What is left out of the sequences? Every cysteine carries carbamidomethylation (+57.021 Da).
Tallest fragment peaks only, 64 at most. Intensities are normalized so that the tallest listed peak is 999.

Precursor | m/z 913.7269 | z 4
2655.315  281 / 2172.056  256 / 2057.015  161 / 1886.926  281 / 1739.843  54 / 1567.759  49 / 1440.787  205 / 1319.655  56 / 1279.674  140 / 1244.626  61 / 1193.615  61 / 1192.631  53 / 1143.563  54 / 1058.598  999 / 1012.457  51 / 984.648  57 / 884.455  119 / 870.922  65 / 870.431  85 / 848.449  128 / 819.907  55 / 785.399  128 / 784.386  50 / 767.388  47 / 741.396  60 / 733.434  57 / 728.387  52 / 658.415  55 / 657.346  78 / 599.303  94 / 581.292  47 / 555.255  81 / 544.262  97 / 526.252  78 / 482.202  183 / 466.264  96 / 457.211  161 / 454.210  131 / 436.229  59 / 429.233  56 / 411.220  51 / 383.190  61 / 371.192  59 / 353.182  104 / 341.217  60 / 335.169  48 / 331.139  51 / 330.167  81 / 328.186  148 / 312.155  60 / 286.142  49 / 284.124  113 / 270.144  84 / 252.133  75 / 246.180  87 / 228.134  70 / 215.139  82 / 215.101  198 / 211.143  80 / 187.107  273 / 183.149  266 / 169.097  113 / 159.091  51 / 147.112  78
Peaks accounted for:
147.112,y1
169.097,int(PA)
183.149,int(IP-CO)
187.107,a2
211.143,int(IP)
215.101,b2
215.139,int(IT)
228.134,int(AGV)
246.180,y2
252.133,int(PAT-H2O)
270.144,int(PAT)
312.155,int(ITD-H2O)
328.186,b3
330.167,int(ITD)
341.217,int(IAGV)
371.192,int(PATT)
411.220,b4-H2O
429.233,b4
526.252,b5-H2O
544.262,b5
599.303,int(PATTID)
657.346,b6
658.415,y6
728.387,b7
767.388,b8-H2O
784.386,y14++
785.399,b8
819.907,y15++
870.431,y16++
884.455,b9
1192.631,y11
1193.615,y22++
1279.674,y12
1319.655,y25-NH3++
1567.759,y14
1739.843,y16
1886.926,y17
2057.015,y19
2172.056,y20
2655.315,y25
Suggested sequence: DVITDIAGVIPATTIDGIFTACQSGSFDKLEAVVK, 99%
Modifications: only the fixed ones | Elemental formula: C162H263N39O54S | Monoisotopic mass: 3650.8753 Da | Mass error: +0.9 ppm | Explained intensity: 59% | Bonds covered: 21 of 34 | Neutral mass: 3650.878 Da | Stretches of unproven order: D1-V2, P11-T13, T14-I15, G17-I18, C22-Q23, G25-K29, L30-V33

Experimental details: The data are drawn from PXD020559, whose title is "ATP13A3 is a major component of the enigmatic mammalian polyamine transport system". Taxonomy: Cricetulus griseus. Sample details: strain: CHO cells; material: cells; extract: membrane fraction. The peptides come from proteins digested with trypsin. The spectra were recorded on Q Exactive HF. Processing: isotope clusters collapsed and converted to charge 1; other peaks left as measured.